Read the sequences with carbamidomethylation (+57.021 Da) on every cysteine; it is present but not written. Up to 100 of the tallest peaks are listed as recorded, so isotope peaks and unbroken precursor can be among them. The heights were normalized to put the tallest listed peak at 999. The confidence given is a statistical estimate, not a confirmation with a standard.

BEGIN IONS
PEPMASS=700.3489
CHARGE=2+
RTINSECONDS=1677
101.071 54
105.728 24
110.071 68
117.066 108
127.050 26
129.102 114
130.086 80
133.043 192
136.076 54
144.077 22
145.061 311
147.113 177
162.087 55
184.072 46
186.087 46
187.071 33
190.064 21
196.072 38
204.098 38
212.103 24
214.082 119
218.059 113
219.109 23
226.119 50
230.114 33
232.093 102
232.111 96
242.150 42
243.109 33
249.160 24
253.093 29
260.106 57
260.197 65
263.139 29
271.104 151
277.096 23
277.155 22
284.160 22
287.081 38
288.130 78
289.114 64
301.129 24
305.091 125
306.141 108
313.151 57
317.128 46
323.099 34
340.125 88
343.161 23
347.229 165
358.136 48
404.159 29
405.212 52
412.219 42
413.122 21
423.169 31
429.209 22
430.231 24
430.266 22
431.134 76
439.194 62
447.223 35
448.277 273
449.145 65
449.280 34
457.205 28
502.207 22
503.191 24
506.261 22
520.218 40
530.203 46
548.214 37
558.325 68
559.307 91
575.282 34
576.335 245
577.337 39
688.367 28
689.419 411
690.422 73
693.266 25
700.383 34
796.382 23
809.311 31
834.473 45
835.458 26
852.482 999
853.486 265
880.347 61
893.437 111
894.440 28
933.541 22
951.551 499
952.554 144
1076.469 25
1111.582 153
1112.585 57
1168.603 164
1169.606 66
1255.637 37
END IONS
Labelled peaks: y1 147.113, y2 260.197, y3 347.229, y4 448.277, y5 576.335, y6 689.419, y7 852.482, y8 951.551, y9 1111.582, y10 1168.603, y11 1255.637, b2 145.061, b3 232.093, b4 289.114, b5 449.145, b6 548.214, y1-H2O 129.102, y1-NH3 130.086, y4-H2O 430.266, y5-H2O 558.325, y5-NH3 559.307, y7-H2O 834.473, y7-NH3 835.458, y8-H2O 933.541, b2-H2O 127.050, b3-H2O 214.082, b4-H2O 271.104, b5-H2O 431.134, b6-H2O 530.203, b7-H2O 693.266, a2 117.066, a3 204.098, a6 520.218, int. GC-CO 190.064, int. QT-H2O 212.103, int. GC 218.059, int. QT 230.114, int. CV-CO 232.111, int. LQ 242.150, int. YL-CO 249.160, int. CV 260.106, int. VY 263.139, int. YL 277.155, int. SGC-H2O 287.081, int. SGC 305.091, int. GCV 317.128, int. SGCV 404.159, int. YLQ 405.212, int. CVY 423.169, int. LQTS 430.231, int. YLQT 506.261, imm. Q 101.071, imm. C(cam) 133.043, imm. Y 136.076, y4 iso1 449.280, y5 iso1 577.337, y6 iso1 690.422, y7 iso1 853.486, y8 iso1 952.554, y9 iso1 1112.585, y10 iso1 1169.606
Hits:
- SGSGCVYLQTSLK (confidence 0.99)
Modifications: only the fixed ones | Formula: C59H98N16O21S | Precursor error: +1.4 ppm | Intensity explained: 81% | From protein: Pregnancy zone protein (Pzp, Q61838) | Residues: 1335-1347 | Species: Mus musculus | Peptide ends: one end was not made by the enzyme | Order not shown by the fragments: S1-G2

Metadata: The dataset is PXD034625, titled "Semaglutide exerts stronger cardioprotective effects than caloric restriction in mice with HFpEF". The sample is from Mus musculus. Recorded for this sample: material: blood plasma. The proteins underwent trypsin digestion. Peptides were fragmented with HCD.